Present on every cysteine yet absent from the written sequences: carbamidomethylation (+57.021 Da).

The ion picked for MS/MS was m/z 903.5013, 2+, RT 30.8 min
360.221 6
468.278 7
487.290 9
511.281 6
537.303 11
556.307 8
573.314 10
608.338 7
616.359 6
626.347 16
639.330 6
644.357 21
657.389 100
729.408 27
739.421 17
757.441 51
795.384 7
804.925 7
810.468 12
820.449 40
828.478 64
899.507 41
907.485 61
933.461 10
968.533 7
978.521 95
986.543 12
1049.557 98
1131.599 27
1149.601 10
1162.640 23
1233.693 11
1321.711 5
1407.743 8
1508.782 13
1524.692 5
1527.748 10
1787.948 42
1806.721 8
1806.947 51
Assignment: VVVTSSALAASYPSINVK
P(correct): 0.99
Other possibilities: nothing close
PTMs: none
Formula: C81H136N20O26
Intensity explained: 79%
Backbone bonds with an ion: 10 of 17
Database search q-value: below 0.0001
Species: Periconia digitata
Observed mass: 1804.988 Da
Order not shown by the fragments: P13-I15, N16-K18
Fragment matches:
360.221  y3
468.278  b5-H2O
511.281  int. PSINV
573.314  b6
608.338  y12-H2O++
616.359  a7
626.347  b7-H2O
644.357  b7
657.389  y6
739.421  b8-H2O
757.441  b8
810.468  b9-H2O
820.449  y7
828.478  b9
899.507  b10
907.485  y8
968.533  b11-H2O
978.521  y9
986.543  b11
1049.557  y10
1131.599  b12-H2O
1149.601  b12
1162.640  y11
1233.693  y12
1407.743  y14
1508.782  y15

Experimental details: Species sampled: Periconia digitata. Recorded for this sample: strain: Y3 (CNCM I-4278); material: mycelium. The digesting enzyme was trypsin. The measurements were made on timsTOF Pro.